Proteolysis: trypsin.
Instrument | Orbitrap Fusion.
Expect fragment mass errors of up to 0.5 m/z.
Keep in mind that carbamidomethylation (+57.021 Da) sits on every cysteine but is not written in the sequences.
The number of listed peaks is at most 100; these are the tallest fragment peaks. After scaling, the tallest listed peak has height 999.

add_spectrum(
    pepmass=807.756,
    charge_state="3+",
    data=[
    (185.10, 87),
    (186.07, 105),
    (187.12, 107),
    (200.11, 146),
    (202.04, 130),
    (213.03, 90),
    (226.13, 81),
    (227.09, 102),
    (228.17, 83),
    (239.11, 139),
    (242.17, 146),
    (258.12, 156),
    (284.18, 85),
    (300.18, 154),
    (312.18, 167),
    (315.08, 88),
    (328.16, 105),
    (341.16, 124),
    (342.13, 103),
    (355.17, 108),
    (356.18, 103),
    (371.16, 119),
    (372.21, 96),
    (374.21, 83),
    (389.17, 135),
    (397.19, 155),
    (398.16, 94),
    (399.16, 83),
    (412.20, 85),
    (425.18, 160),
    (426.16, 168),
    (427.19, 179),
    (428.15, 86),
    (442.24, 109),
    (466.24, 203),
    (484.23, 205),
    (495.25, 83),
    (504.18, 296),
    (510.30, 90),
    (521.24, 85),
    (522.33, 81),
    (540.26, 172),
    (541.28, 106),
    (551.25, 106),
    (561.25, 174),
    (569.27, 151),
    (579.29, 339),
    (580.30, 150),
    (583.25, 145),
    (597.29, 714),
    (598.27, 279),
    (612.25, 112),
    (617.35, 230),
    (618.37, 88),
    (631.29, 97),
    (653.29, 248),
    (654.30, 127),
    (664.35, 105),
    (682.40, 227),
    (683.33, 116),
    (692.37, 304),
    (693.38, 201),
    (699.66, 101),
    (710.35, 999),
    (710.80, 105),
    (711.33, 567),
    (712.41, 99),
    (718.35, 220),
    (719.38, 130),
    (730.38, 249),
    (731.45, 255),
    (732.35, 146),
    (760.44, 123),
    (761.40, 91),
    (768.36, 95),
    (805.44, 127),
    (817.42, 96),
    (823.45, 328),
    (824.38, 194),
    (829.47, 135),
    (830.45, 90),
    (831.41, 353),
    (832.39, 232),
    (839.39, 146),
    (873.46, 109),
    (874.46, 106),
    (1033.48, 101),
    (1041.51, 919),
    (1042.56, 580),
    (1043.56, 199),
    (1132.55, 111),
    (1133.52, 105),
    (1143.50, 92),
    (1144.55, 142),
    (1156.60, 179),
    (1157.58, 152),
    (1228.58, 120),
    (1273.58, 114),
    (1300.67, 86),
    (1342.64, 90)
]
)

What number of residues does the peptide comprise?
22 residues.

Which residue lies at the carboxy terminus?
Lysine, symbol K.

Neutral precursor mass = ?
2420.246 Da, the result of (m/z minus 1.00728) times 3.

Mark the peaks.
m/z 389.17: y3
m/z 504.18: y4
m/z 617.35: y5
m/z 730.38: y6
m/z 829.47: y7
m/z 1041.51: y9
m/z 1156.60: y10
m/z 239.11: b2
m/z 397.19: b4
m/z 484.23: b5
m/z 597.29: b6
m/z 710.35: b7
m/z 823.45: b8
m/z 412.20: b8^2
m/z 258.12: y2-18
m/z 692.37: b7-18
m/z 805.44: b8-18
m/z 569.27: a6
m/z 579.29: b6-18 or y10^2
m/z 598.27: b6+i
m/z 618.37: y5+i
m/z 824.38: b8+i
m/z 830.45: y7+i
m/z 1042.56: y9+i
m/z 1157.58: y10+i

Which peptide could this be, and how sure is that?
HTSASLIIQENADPDVLLDLEK
Assignment confidence: almost certain
Lower-ranked matches: none found

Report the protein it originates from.
Secondary thiamine-phosphate synthase enzyme (Tery_4457, Q10WD0), residues 44 to 65.

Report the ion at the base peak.
m/z 710.35 is identified as b7, representing the first 7 residues (HTSASLI), charge 1+.